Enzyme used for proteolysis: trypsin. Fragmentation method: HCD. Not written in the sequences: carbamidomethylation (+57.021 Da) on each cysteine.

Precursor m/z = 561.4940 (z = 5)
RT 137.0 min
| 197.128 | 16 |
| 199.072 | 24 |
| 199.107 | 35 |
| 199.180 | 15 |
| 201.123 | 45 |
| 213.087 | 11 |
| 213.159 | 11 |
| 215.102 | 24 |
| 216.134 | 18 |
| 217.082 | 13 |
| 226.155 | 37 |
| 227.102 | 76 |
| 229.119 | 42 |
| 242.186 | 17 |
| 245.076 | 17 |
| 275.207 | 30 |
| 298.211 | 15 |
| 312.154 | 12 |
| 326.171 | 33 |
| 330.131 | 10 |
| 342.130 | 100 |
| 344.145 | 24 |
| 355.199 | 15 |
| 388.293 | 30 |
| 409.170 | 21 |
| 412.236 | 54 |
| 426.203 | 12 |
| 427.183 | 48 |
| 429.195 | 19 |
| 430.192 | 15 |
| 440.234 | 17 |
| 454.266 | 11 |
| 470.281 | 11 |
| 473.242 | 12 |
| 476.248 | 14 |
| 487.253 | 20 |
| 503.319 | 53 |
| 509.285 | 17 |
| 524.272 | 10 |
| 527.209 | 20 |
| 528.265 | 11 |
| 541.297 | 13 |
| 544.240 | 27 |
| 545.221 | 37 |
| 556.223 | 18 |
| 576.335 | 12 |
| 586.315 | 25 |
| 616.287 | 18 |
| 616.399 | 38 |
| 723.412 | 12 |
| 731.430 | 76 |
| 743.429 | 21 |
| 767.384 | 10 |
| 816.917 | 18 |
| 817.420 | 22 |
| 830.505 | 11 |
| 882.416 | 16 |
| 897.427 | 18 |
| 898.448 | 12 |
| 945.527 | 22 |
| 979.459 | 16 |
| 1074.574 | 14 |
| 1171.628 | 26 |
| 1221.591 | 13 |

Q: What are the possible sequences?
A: PKWPPEDEISKPEVPEDVDLDLKK (99%)

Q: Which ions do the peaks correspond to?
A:
  226.155 b_2+
  275.207 y_2+
  326.171 PEV internal
  330.131 DVD internal
  342.130 PED internal
  344.145 EDV internal
  355.199 KPE internal
  388.293 y_3+
  412.236 b_3+
  454.266 KPEV internal
  503.319 y_4+
  509.285 b_4+
  556.223 PEDVD internal
  586.315 y_10++
  616.399 y_5+
  731.430 y_6+
  767.384 b_13++
  816.917 b_14++
  817.420 b_14++ isotope
  830.505 y_7+
  945.527 y_8+
  979.459 b_8+
  1074.574 y_9+
  1171.628 y_10+